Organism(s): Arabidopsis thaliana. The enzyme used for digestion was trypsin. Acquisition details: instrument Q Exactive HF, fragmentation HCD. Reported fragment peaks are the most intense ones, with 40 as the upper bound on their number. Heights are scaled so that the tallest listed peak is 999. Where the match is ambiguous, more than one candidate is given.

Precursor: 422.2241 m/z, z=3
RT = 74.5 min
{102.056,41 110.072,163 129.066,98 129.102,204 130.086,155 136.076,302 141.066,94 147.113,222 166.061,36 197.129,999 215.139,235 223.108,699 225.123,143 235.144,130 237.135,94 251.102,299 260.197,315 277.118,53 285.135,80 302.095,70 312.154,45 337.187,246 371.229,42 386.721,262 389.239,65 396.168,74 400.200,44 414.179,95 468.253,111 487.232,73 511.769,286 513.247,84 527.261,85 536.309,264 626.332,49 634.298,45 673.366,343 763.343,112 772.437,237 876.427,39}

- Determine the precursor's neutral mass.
  The neutral mass is 1263.650 Da, from (m/z − 1.00728) × 3.

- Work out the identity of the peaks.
  147.11 = y1 +K | 260.20 = y2 +L | 389.24 = y3 +E | 536.31 = y4 +F | 673.37 = y5 +H | 337.19 = y5²⁺ | 772.44 = y6 +V | 386.72 = y6²⁺ | 468.25 = y7²⁺ +Y | 511.77 = y8²⁺ +S | 876.43 = b7 | 129.10 = y1-H2O | 130.09 = y1-NH3 | 371.23 = y3-H2O | 225.12 = b2-H2O | 312.15 = b3-H2O | 102.06 = a1 | 215.14 = a2 | 223.11 = internal-SY-CO | 237.14 = internal-VH | 251.10 = internal-SY | 277.12 = internal-FE | 285.14 = internal-HF | 396.17 = internal-HFE-H2O | 400.20 = internal-YVH | 414.18 = internal-HFE | 487.23 = internal-SYVH | 513.25 = internal-VHFE | 527.26 = internal-HFEL | 110.07 = H immonium | 136.08 = Y immonium

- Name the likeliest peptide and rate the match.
    ELSYVHFELK	99%

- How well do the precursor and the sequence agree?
  Since the calculated m/z is 422.2239, the error works out to +0.4 ppm.